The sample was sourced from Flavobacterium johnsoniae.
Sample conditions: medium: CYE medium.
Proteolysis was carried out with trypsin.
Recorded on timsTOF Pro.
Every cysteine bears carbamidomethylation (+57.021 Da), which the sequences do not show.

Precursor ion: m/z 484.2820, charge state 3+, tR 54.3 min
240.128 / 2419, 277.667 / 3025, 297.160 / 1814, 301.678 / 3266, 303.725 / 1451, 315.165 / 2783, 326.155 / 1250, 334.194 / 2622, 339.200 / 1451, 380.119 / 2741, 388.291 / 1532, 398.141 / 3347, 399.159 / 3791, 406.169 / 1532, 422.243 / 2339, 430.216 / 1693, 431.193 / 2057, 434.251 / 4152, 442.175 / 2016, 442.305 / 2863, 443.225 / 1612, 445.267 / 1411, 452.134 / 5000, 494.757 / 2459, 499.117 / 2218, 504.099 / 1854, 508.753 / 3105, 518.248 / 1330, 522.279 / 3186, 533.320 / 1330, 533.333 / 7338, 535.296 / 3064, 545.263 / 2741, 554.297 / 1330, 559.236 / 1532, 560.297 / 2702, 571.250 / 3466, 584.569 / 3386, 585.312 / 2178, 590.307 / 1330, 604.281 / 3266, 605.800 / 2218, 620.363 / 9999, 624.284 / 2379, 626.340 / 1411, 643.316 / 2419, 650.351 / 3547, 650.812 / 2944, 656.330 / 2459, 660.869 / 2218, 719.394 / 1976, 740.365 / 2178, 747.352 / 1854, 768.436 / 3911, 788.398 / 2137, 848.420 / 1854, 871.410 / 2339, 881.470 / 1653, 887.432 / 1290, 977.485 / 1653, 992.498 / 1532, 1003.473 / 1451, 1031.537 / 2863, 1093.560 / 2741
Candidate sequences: {"LKLSQNFSVSSIK": "probable, 90%"}
PTMs: none; Elemental formula: C65H111N17O20; Calculated monoisotopic mass: 1449.8191 Da; Bonds covered: 4 of 12; Protein match: TonB-linked outer membrane protein, SusC/RagA family (SAMN05444388_10450, A0A1M5M556); Species: Flavobacterium johnsoniae; Neutral mass: 1449.824 Da
Interpreted peaks:
| m/z | ion |
|---|---|
| 620.363 | y6 |
| 533.333 | y5 |
| 301.678 | y6-H2O++ |
| 442.305 | b4 |
| 334.194 | b6-NH3++ |
| 660.869 | y12-NH3++ |
| 881.470 | y8 |
| 992.498 | y9-NH3 |